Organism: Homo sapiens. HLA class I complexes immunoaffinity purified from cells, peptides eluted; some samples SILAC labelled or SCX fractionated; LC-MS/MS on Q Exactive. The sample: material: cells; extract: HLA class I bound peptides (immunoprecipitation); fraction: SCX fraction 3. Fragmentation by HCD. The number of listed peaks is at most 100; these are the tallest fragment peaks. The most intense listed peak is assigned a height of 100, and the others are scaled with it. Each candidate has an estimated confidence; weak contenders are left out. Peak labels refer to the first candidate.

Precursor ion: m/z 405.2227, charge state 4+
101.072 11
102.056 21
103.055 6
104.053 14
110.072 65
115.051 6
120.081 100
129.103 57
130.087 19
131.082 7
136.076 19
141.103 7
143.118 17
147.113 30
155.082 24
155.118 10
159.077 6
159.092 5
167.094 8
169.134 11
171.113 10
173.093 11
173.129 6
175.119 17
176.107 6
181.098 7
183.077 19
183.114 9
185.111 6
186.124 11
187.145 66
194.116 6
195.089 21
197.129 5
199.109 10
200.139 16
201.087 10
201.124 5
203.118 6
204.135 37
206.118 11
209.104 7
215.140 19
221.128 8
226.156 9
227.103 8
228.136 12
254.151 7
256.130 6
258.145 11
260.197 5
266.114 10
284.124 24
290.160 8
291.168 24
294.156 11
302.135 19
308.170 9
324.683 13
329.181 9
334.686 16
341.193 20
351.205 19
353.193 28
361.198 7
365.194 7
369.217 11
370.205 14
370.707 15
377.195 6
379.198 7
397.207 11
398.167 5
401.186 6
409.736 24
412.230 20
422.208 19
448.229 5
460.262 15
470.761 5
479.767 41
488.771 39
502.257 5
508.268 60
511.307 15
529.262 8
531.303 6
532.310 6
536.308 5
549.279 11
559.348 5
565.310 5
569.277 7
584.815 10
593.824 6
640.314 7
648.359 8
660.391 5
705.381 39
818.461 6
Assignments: 147.11: y(1) +K, 204.14: y(2) +G, 341.19: y(3) +H, 412.23: y(4) +A, 648.36: y(6) +HV, 324.68: y(6)²⁺, 705.38: y(7) +G, 353.19: y(7)²⁺, 818.46: y(8) +I, 409.74: y(8)²⁺, 460.26: y(9)²⁺ +T, 488.77: y(10)²⁺ +G, 201.09: b(2) +Q(deam)A, 302.14: b(3) +T, 529.26: b(5) +IN, 129.10: y(1)-H2O, 130.09: y(1)-NH3, 186.12: y(2)-H2O, 479.77: y(10)-H2O²⁺, 536.31: y(11)-H2O²⁺, 593.82: y(12)-NH3²⁺, 183.08: b(2)-H2O, 284.12: b(3)-H2O, 397.21: b(4)-H2O, 102.06: a(1), 173.09: a(2), 294.16: int GHV, 308.17: int IGH, 329.18: int TIN, 365.19: int GHVA, 110.07: H immonium
Ranked matches:
  Q(deam)ATINIGTIGHVAHGK (99%)
Mods: deamidation on Q1
Chemical formula: C70H116N22O22
Matched intensity: 43%
Bonds covered: 12 of 15
Measured neutral mass: 1616.862 Da
Residues the ladder does not order: Q1-A2, I4-N5, H11-V12
Likely interfering peptide: LKPTMAFMSGK/3 at m/z 404.22, with 291.17: y(3), 422.21: y(4), 569.28: y(5), 640.31: y(6)